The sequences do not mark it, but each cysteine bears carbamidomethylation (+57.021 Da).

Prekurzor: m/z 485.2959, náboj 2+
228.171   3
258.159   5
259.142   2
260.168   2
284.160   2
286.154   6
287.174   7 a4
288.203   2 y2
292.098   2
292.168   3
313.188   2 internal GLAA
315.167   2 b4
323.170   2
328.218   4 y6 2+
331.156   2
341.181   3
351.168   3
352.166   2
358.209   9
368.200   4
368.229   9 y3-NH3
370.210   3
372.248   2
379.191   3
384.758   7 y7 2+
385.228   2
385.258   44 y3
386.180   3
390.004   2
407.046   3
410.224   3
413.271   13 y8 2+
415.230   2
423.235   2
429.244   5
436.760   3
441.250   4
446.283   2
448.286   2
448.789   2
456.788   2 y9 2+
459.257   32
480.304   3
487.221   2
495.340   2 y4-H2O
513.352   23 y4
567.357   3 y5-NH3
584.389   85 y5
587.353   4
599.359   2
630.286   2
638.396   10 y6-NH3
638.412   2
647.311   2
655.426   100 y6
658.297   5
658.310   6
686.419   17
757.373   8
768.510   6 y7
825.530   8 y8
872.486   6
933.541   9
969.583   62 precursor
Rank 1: GSGLAAKPLR [very strong]
PTMs: none; Chemical formula: C42H76N14O12; Error: +0.5 ppm; Organism: Brucella abortus; Residues whose order the peaks leave open: L9-R10

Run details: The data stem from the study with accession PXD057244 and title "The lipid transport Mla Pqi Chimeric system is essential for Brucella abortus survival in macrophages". The sample derives from Brucella abortus. Experimental condition: material: cell lysate; extract: Strep-tag affinity pull-down of MpcA (MagStrep XT beads). The digest was prepared with trypsin. Analysis was carried out on timsTOF Pro.